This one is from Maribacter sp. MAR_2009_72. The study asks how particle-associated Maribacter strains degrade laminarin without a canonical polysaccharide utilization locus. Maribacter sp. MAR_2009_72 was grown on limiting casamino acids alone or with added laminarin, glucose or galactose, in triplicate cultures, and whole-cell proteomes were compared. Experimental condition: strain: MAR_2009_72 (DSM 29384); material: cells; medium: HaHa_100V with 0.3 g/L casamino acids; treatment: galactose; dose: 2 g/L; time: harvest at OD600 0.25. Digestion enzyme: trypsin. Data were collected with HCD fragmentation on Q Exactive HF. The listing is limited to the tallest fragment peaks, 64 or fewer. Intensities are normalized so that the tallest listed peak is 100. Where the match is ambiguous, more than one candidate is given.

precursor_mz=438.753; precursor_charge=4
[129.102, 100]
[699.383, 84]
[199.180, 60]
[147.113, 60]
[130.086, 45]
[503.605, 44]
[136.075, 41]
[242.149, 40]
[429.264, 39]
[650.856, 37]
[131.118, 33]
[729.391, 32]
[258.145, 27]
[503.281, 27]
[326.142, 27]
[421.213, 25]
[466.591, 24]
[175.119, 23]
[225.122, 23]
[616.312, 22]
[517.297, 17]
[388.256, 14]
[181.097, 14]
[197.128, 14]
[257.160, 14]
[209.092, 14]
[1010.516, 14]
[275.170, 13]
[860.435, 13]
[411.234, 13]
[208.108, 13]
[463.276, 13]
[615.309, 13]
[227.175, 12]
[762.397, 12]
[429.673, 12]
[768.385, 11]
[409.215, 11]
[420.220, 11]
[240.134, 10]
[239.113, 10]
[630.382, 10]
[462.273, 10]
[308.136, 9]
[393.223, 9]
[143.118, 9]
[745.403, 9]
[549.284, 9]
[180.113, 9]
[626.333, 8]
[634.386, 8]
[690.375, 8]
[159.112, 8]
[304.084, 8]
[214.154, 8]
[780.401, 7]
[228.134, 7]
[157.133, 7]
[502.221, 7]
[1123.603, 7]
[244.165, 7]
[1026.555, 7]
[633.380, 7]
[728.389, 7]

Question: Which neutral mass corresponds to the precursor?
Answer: 1750.983 Da, obtained as 4 × (m/z − 1.00728).

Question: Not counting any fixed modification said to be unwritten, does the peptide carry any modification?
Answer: None to report.

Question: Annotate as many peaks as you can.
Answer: y1-H2O 129.10; y12^2 699.38; a2 199.18; y1 147.11; y1-NH3 130.09; y11^2 650.86; y2-NH3 258.15; y12^3 466.59; y4 517.30; y3 388.26; y2-H2O 257.16; y2 275.17; y7 860.44; b2 227.18; y5 630.38; y6 745.40; y12-H2O^2 690.38; y6-NH3 728.39

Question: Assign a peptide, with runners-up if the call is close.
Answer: LLQPPSKKDDIEIQK - confident, 99%

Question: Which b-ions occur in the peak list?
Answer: b2.

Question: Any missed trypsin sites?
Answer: 2 in total, after K7 and K8.

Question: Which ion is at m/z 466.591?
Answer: The signal at m/z 466.591 corresponds to y12^3, namely the last 12 residues (PPSKKDDIEIQK), charge 3+.